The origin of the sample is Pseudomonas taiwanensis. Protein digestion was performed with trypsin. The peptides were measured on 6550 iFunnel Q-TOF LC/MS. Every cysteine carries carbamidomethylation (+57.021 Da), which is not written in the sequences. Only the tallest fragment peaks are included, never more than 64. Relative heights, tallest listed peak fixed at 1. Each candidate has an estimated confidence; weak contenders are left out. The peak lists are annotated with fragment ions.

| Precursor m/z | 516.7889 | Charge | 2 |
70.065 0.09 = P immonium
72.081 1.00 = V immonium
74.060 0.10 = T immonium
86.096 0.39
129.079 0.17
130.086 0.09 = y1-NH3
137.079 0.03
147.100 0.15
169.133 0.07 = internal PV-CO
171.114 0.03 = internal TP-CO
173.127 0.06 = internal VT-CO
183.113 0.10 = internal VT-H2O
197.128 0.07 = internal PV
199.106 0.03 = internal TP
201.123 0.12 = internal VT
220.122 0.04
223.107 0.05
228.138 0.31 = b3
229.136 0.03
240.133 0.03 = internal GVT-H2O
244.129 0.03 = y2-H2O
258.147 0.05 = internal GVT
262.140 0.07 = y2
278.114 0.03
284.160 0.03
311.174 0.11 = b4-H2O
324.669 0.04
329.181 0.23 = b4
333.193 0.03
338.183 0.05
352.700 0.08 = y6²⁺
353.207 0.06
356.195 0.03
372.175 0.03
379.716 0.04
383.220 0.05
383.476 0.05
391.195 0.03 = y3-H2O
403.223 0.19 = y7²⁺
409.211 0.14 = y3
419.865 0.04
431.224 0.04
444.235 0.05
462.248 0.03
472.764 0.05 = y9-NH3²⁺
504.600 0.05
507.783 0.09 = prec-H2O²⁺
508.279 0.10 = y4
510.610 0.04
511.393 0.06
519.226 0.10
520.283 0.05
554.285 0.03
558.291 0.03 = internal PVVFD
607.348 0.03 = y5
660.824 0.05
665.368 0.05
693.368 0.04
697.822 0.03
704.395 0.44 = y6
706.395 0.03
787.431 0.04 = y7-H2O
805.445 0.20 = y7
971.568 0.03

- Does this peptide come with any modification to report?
  Negative.

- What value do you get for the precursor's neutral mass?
  Neutral mass = 2 × (m/z − 1.00728) = 1031.563 Da.

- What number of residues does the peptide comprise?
  Number of residues: 10.

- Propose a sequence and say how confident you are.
  AGVTPVVFDK [99%]

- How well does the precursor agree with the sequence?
  m/z (calc) = 516.7898; error = -1.8 ppm.